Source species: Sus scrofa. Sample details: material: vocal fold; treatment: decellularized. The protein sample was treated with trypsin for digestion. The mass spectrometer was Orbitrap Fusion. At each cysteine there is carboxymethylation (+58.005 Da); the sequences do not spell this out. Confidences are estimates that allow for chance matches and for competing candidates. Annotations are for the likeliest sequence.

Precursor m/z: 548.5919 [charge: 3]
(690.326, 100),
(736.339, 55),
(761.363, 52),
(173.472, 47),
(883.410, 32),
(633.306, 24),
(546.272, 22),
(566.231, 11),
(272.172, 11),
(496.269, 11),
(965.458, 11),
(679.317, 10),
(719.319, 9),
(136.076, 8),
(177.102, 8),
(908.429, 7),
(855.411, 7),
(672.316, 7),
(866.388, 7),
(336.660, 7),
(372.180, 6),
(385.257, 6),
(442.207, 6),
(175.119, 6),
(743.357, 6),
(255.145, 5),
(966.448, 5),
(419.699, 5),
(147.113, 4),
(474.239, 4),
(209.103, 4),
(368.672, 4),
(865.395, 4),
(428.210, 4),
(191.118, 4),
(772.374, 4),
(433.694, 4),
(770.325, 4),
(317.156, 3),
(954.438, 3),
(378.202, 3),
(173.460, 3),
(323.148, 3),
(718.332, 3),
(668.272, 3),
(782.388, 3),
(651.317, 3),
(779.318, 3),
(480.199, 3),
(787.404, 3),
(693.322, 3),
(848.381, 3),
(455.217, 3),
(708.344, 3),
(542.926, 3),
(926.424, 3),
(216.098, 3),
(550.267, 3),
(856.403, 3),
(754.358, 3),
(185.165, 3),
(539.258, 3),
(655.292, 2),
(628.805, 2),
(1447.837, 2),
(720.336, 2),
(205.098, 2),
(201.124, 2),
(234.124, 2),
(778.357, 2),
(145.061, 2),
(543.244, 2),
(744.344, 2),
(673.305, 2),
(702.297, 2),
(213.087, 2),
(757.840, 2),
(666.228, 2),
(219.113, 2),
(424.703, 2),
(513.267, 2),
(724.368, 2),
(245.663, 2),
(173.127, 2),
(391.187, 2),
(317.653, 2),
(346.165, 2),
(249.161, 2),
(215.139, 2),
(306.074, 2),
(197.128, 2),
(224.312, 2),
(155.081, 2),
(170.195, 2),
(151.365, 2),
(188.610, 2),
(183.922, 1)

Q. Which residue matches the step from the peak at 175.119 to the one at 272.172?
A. Observed 97.053, residue mass 97.053, matched to proline (P).

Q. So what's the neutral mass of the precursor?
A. 1642.754 Da = 3 × (m/z − 1.00728).

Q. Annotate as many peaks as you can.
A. y1 175.119; y2 272.172; y3 385.257; y4 546.272; y5 633.306; y5^2 317.156; y6 690.326; y7 761.363; y8 908.429; y9 965.458; y13^2 718.332; b2 209.103; b3 323.148; b5 566.231; b6 679.317; b7 736.339; b7^2 368.672; b8 883.410; b8^2 442.207; b9 954.438; y2-NH3 255.145; y6-H2O 672.316; y6-NH3 673.305; y6-H2O^2 336.660; y7-H2O 743.357; y7-NH3 744.344; y7-H2O^2 372.180; y14-NH3^2 778.357; b7-NH3 719.319; b8-H2O 865.395; b8-NH3 866.388; b8-NH3^2 433.694; a7 708.344; a8 855.411; prec-NH3^3 542.926; internal GS 145.061; internal GF-CO 177.102; internal FA-CO 191.118; internal GF 205.098; internal AGS 216.098; internal FA 219.113; internal GSC 306.074

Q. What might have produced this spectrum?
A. AHNQDLGFAGSCLPR (confidence 99%)